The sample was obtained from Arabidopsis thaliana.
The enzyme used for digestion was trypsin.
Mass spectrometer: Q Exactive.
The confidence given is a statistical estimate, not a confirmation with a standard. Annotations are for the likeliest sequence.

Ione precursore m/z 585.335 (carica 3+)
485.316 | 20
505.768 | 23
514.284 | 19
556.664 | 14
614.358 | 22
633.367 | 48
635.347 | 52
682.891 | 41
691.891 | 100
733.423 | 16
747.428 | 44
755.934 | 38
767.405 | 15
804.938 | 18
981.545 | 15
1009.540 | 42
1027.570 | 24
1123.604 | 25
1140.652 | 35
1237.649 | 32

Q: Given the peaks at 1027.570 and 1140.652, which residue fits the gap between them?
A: Observed difference: 113.082. Matching residue: leucine or isoleucine (L/I). Residue mass: 113.084.

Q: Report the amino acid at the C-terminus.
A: K, that is, lysine.

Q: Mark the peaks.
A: {"691.891": "y(12) 2+", "635.347": "y(11) 2+", "633.367": "b(12) 2+", "747.428": "b(14) 2+", "1009.540": "y(9)-H2O", "682.891": "b(13) 2+", "755.934": "y(13) 2+", "1140.652": "y(10)", "1123.604": "y(10)-NH3", "1027.570": "y(9)", "505.768": "y(9)-NH3 2+", "614.358": "b(6)", "485.316": "b(5)", "514.284": "y(9) 2+"}

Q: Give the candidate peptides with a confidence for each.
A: SGVKLEIPDRAVVENK [confident]

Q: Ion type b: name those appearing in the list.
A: b5, b6, b12, b13 and b14.

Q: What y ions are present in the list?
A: y9, y10, y11, y12 and y13.